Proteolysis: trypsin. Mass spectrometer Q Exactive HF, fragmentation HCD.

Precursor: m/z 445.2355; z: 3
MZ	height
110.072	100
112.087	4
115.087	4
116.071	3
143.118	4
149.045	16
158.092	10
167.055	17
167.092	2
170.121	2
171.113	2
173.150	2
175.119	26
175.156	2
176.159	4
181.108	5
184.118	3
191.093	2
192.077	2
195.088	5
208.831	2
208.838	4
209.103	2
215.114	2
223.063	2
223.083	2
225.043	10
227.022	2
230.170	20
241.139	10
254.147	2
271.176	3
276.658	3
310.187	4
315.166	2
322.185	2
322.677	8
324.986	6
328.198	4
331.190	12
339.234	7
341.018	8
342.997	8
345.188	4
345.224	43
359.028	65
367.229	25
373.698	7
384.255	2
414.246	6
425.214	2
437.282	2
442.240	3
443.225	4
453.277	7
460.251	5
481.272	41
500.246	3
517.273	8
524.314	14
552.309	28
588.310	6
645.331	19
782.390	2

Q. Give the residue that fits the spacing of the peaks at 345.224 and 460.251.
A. Gap of 115.027 observed, consistent with residue mass 115.027 for asparagine (N) with deamidation.

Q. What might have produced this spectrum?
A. [TMT6plex]-HNAHGAGN[Deamidated]GLR (prob. 0.99)

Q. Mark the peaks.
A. y1+ = 175.119, y3+ = 345.224, y4+ = 460.251, y5+ = 517.273, y6+ = 588.310, y7+ = 645.331, y8+ = 782.390, b1+ = 367.229, b1++ = 184.118, b2+ = 481.272, b2++ = 241.139, b3+ = 552.309, b3++ = 276.658, b4++ = 345.188, b5++ = 373.698, y1-NH3+ = 158.092, y2-NH3+ = 271.176, y3-NH3+ = 328.198, y4-H2O+ = 442.240, y4-NH3+ = 443.225, y5-NH3+ = 500.246, a1+ = 339.234, a2+ = 453.277, a3+ = 524.314, internal-GL-CO = 143.118, internal-HG-CO = 167.092, internal-GL = 171.113, internal-AH-CO = 181.108, internal-HG = 195.088, internal-AH = 209.103, imm H = 110.072, imm R-NH3 = 112.087, intact tag = 230.170